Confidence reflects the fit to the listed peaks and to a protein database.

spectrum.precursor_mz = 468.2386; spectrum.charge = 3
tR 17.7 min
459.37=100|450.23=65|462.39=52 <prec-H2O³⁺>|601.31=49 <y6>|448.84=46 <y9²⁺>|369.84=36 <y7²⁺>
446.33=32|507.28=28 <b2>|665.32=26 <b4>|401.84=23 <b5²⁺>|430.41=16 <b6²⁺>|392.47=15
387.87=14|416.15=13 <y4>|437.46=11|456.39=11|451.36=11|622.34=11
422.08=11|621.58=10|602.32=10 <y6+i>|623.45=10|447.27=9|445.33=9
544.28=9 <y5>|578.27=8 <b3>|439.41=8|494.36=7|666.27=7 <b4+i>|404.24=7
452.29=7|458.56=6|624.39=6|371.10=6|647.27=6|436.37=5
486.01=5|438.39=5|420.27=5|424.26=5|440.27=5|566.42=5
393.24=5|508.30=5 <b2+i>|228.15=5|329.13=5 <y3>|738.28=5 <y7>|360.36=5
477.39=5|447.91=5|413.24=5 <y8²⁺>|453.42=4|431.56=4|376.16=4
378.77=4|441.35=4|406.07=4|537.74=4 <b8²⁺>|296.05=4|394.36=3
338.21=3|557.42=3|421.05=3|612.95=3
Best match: [TMTpro]-SDASHGQSGPR
Estimated confidence: 0.99
Modified residues: a TMTpro tag on the N-terminus
Calculated mass: 1401.6921 Da
Mass error: +1.3 ppm
Intensity explained: 42%
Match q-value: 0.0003
Stretches of unproven order: S1-D2, G9-R11

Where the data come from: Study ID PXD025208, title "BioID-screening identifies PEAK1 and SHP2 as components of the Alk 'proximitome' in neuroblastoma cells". Organism of origin: Homo sapiens. Sample details: strain: neuroblastoma cell line expressing inducible ALK-BirA*; material: cells; extract: streptavidin pull-down of biotinylated proteins. Cleaved with trypsin. These are CID spectra acquired on Orbitrap Fusion Lumos. Fragment tolerance: 0.5 m/z.